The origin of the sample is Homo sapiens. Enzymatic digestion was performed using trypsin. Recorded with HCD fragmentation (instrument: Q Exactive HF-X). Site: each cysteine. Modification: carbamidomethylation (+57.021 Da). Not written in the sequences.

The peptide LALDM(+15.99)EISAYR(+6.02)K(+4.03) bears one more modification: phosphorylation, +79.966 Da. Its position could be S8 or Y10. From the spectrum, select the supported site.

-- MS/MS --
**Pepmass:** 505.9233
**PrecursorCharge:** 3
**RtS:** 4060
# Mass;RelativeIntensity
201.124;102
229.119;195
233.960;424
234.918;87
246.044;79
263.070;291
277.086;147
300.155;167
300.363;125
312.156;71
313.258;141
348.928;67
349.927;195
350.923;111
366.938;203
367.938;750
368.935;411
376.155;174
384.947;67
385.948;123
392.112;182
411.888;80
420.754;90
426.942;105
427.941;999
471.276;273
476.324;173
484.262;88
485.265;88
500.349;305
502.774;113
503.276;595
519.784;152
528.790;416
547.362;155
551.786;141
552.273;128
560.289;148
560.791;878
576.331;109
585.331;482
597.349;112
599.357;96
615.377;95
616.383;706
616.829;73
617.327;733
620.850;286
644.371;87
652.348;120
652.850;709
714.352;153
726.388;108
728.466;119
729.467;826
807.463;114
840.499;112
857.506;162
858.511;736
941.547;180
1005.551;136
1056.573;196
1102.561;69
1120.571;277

S8, not Y10, is consistent with y3 at 476.324 and y4 at 547.362. The modification is located at S8, i.e. LALDM(+15.99)EIS(+79.97)AYR(+6.02)K(+4.03).

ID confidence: 99%
Ion assignments: 201.124: internal-LD-CO, 229.119: internal-LD, 263.070: internal-DM(+15.99), 277.086: internal-M(+15.99)E, 300.155: internal-ALD, 313.258: y2, 376.155: internal-LDM(+15.99), 392.112: internal-DM(+15.99)E, 476.324: y3, 503.276: y8-H3PO4++, 547.362: y4, 552.273: y8++, 560.791: y9-H3PO4++, 616.383: y5-H3PO4, 617.327: y10-H3PO4++, 652.850: y11-H3PO4++, 714.352: y5, 729.467: y6-H3PO4, 858.511: y7-H3PO4, 1005.551: y8-H3PO4, 1120.571: y9-H3PO4